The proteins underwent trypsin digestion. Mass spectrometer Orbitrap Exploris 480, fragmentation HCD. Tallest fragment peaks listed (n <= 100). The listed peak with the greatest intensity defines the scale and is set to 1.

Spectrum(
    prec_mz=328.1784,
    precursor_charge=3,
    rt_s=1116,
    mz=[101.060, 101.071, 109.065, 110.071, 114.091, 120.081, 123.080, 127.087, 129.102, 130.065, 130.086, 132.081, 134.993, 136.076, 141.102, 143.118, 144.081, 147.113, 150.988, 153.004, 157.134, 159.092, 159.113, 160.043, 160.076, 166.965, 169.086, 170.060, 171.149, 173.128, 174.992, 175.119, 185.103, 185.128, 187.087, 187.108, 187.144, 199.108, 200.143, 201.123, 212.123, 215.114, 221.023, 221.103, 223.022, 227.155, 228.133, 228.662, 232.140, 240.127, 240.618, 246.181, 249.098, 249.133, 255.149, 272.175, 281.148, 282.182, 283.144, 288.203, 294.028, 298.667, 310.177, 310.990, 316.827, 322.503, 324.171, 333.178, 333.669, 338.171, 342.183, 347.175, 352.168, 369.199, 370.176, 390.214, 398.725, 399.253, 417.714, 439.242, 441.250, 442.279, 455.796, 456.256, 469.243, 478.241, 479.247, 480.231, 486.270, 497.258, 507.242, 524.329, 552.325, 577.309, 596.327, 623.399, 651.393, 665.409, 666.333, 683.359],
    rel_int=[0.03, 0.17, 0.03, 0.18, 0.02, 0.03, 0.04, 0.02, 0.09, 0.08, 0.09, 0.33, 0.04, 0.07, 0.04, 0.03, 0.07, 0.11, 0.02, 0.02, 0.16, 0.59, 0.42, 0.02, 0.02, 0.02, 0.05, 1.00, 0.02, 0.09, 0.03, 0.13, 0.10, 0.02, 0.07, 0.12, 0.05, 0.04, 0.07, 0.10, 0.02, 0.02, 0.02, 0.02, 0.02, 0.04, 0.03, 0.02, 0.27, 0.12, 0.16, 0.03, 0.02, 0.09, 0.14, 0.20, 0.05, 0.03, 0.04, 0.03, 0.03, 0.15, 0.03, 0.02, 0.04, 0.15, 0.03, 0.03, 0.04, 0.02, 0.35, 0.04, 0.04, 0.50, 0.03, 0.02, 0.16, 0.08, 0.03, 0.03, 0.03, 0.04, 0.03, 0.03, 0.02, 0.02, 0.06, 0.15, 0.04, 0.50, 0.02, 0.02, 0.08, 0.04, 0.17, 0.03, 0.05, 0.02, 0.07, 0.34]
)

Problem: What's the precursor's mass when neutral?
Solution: The m/z less the proton mass (1.00728), all multiplied by 3, is 981.513 Da.

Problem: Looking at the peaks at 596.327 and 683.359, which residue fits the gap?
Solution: Gap 87.032: serine (S), residue mass 87.032.

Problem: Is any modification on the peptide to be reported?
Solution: The answer is no.

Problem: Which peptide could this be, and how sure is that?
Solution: WISVQHGR [99%]

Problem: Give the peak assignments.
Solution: immonium W (159.092), y4 (497.258), y3 (369.199), int. SV-CO (159.113), y6²⁺ (342.183), y6 (683.359), y2 (232.140), a2 (272.175), immonium H (110.071), y5 (596.327), immonium Q (101.071), y7²⁺ (398.725), y4-NH3²⁺ (240.618), y4-NH3 (480.231), y5²⁺ (298.667), precursor-NH3³⁺ (322.503), y1 (175.119), int. SV (187.108), y3²⁺ (185.103), int. IS (201.123), y4²⁺ (249.133), int. IS-CO (173.128), y6-NH3 (666.333), y4-H2O (479.247), y6-NH3²⁺ (333.669), b4 (486.270), y6-H2O²⁺ (333.178), int. VQ (228.133), y7-NH3²⁺ (390.214), y2-NH3 (215.114)

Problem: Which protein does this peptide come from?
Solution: Aldehyde dehydrogenase (C0Q92_18035, A0A8G2E493, Streptomyces albidoflavus), residues 489 to 496 (not unique: other genes encoding it, 2).